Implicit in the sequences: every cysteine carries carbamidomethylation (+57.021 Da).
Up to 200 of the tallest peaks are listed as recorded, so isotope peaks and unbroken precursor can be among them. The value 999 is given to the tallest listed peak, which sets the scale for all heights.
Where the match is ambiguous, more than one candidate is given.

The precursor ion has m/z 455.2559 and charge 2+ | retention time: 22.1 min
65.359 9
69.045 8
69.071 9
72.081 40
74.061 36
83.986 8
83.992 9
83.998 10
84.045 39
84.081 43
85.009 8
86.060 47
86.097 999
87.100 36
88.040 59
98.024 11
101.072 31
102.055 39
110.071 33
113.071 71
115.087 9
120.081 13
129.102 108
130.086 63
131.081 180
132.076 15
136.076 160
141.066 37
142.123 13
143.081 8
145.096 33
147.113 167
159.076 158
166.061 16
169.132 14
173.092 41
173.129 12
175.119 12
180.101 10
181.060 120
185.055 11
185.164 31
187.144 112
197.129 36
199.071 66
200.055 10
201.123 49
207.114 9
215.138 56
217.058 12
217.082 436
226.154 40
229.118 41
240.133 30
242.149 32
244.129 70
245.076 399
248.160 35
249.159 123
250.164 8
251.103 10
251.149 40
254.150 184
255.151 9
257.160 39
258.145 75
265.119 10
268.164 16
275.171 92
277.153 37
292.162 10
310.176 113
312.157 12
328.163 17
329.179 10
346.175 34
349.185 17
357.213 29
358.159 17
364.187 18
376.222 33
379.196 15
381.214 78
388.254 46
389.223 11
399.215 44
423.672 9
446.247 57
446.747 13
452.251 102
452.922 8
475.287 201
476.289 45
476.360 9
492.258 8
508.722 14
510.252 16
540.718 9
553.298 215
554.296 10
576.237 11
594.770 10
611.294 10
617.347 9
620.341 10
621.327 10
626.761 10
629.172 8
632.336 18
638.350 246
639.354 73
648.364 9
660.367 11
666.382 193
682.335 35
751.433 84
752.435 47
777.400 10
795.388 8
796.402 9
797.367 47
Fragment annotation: y(1) +K (147.11); y(2) +Q (275.17); y(3) +I (388.25); y(4) +S (475.29); y(5) +Y (638.35); y(6) +L (751.43); y(6)^2 (376.22); b(2) +GT (159.08); y(1)-H2O (129.10); y(1)-NH3 (130.09); y(2)-H2O (257.16); y(2)-NH3 (258.15); y(5)-H2O (620.34); y(5)-NH3 (621.33); b(2)-H2O (141.07); b(3)-H2O (254.15); a(2) (131.08); precursor-H2O^2 (446.25); internal SI-CO (173.13); internal TL-CO (187.14); internal TL-H2O (197.13); internal SI (201.12); internal TL (215.14); internal IQ (242.15); internal LY-CO (249.16); internal YS (251.10); internal LY (277.15); internal SIQ (329.18); internal LYS-H2O (346.18); internal LYS (364.19); imm(T) (74.06); imm(Q-NH3) (84.05); imm(K-NH3) (84.08); imm(L/I) (86.10); imm(Q) (101.07); imm(Y) (136.08); imm(L/I) iso1 (87.10); internal LY-CO iso1 (250.16); b(3)-H2O iso1 (255.15); precursor-H2O^2 iso1 (446.75); y(4) iso1 (476.29); y(5) iso1 (639.35); y(6) iso1 (752.44)
Ranking:
1. GTLYSIQK: confident, 99%
Error: +0.6 ppm
Cleavages seen: 6 of 7
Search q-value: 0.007
Neutral mass: 908.497 Da

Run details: Species sampled: Psylliodes chrysocephalus. Conditions of this sample: material: whole body, adult females (pool of 4). Peptides were generated by digestion with trypsin. Fragmentation by HCD; spectra measured on Q Exactive.